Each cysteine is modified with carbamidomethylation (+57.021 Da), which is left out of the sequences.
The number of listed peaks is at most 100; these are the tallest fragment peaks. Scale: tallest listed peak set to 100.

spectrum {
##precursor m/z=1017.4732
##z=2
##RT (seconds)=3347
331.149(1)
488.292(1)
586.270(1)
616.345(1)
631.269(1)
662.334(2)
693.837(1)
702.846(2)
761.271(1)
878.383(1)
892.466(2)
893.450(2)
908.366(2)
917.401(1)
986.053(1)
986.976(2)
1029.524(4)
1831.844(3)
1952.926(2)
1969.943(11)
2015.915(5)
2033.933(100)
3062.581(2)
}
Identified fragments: 488.292 y(4)+, 616.345 y(5)+, 631.269 b(6)+, 693.837 y(11)-NH3++, 892.466 y(7)+, 1029.524 y(8)+
Candidates:
- SNSNEVQM(+15.99)VHFEQAIER: good, 90%
Modifications: oxidation on M8 | Precursor error: +2.3 ppm | Intensity explained: 7% | Bonds covered: 5 of 16 | From protein: Mitochondrial inner membrane m-AAA protease component yta12 (yta12, Q9HGM3) | Observed mass: 2032.932 Da | Residues the ladder does not order: S1-V6, Q7-V9, F11-E12, A14-R17

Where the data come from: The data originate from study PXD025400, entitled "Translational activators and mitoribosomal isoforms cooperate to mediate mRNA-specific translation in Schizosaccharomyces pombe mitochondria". Sample species: Schizosaccharomyces pombe 927. The sample: material: mitochondria; extract: anti-cMyc immunoprecipitate. The proteins underwent trypsin digestion. For these measurements the instrument was timsTOF Pro.